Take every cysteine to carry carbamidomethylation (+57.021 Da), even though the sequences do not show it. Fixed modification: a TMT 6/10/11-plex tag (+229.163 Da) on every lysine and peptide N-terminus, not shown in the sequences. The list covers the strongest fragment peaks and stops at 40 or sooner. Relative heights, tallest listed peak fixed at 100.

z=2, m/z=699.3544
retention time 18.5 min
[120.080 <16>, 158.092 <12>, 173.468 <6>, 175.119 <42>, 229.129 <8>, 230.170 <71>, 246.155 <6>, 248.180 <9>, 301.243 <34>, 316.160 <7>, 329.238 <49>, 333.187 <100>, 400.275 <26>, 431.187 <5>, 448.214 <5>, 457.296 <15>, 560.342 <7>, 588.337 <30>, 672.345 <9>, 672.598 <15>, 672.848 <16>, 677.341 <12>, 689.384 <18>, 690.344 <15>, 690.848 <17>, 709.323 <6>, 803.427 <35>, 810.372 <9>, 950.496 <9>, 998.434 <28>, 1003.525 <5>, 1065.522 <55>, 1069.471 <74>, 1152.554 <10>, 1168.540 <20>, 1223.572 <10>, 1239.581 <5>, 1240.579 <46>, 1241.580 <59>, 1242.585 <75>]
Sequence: VAGMTNFDSAR, 0.99
PTMs: only the fixed ones; Elemental formula: C56[13C]4H97N16[15N]O19S; Mass error: -2.1 ppm; Matched intensity: 71%; Bonds covered: 10 of 10; Protein match: 26S proteasome regulatory subunit RPN1 (CTHT_0033320, G0S5K9); Residues: 363-373; Species: Chaetomium thermophilum; Stretches of unproven order: none
Fragment annotation:
175.119 → y1
246.155 → y2
333.187 → y3
448.214 → y4
709.323 → y6
810.372 → y7
998.434 → y9
1069.471 → y10
329.238 → b1
400.275 → b2
457.296 → b3
588.337 → b4
689.384 → b5
803.427 → b6
950.496 → b7
1065.522 → b8
1152.554 → b9
158.092 → y1-NH3
229.129 → y2-NH3
316.160 → y3-NH3
431.187 → y4-NH3
301.243 → a1
560.342 → a4
690.344 → precursor-H2O++
690.848 → precursor-NH3++
120.080 → imm. F
230.170 → intact tag

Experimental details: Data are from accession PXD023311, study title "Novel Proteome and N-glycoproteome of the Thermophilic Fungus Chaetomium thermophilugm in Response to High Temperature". The sample is from Thermochaetoides thermophila. Cleaved with trypsin. Peptides were fragmented with HCD and the spectra were recorded on Q Exactive Plus.